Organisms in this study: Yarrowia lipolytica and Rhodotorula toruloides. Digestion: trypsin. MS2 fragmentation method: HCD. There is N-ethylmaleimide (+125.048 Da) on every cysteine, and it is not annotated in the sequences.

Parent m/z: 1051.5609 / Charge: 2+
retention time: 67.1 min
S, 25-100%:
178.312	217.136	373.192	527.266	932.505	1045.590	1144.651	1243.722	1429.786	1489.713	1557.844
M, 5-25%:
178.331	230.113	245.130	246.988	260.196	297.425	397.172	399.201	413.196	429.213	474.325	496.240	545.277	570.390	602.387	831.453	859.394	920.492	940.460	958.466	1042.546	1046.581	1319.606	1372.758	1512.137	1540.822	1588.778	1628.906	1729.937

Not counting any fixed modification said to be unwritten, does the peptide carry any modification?
No reportable modification.

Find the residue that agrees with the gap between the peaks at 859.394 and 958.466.
A residue mass of 99.068, that of valine (V), matches the observed gap of 99.072.

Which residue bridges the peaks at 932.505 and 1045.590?
For a gap of 113.085, the match is leucine or isoleucine (L/I), with residue mass 113.084.

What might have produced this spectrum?
MIQTAQGEVVITNDGATILK
Certainty: 0.99

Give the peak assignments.
217.136 a2, 230.113 int. QT, 245.130 b2, 260.196 y2, 373.192 b3, 474.325 y4, 527.266 b5-H2O, 545.277 b5, 602.387 y6, 831.453 y8, 859.394 b8, 920.492 y18-H2O 2+, 932.505 y9, 940.460 b9-H2O, 958.466 b9, 1042.546 precursor-H2O 2+, 1045.590 y10, 1144.651 y11, 1243.722 y12, 1372.758 y13, 1429.786 y14, 1540.822 y15-NH3, 1557.844 y15, 1628.906 y16, 1729.937 y17

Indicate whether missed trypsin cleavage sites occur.
None present.

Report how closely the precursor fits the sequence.
Theory gives m/z 1051.5617; the error is then -0.8 ppm.

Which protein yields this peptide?
T-complex protein 1 subunit delta (AAT19DRAFT_15258, A0A2T0A6P3, Rhodotorula toruloides), residues 59 to 78; it is shared, with other genes numbering 3.

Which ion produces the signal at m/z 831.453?
m/z: 831.453 | Ion: y8 | Description: the last 8 residues (NDGATILK), charge 1+